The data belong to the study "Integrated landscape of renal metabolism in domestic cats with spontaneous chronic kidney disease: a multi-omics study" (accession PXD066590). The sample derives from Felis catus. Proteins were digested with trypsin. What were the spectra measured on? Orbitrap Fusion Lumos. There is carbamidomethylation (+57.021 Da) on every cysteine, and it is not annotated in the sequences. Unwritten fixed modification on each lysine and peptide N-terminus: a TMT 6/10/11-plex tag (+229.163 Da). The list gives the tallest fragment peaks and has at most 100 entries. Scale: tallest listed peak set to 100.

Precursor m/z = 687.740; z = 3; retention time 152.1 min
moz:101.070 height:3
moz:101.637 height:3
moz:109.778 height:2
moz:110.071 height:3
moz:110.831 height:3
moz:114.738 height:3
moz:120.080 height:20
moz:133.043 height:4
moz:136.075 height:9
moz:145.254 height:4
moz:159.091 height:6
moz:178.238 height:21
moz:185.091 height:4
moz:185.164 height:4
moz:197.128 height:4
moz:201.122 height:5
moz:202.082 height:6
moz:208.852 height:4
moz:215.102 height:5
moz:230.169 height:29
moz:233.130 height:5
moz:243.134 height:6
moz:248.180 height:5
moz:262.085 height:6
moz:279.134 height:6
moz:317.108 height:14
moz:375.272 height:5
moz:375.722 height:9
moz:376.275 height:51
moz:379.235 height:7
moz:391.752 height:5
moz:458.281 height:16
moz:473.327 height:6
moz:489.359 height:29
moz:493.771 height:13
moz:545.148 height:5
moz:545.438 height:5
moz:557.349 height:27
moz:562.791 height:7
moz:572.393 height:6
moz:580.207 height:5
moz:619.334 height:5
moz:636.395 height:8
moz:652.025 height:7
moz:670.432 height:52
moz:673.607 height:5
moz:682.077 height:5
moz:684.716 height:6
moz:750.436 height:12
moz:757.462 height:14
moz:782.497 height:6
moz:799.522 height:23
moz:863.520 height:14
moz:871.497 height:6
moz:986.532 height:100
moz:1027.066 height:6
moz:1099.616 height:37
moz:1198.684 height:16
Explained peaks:
376.275: y1 +K
489.359: y2 +L
636.395: y3 +M(ox)
750.436: y4 +N
375.722: y4++
863.520: y5 +I
458.281: b2 +LD
557.349: b3 +V
670.432: b4 +L
757.462: b5 +S
986.532: b7 +ND
1099.616: b8 +L
1198.684: b9 +V
572.393: y3-CH4SO
799.522: y5-CH4SO
201.122: internal LS
202.082: internal SN
215.102: internal DV
262.085: internal NM(ox)
317.108: internal SND
230.169: cleaved tag
Rank 1: LDVLSNDLVINM(ox)LK - very strong
Calculated monoisotopic mass: 2060.1957 Da; Explained intensity: 68%; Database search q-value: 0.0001; Protein's organism: Felis catus; Residues whose order the peaks leave open: L1-D2, N6-D7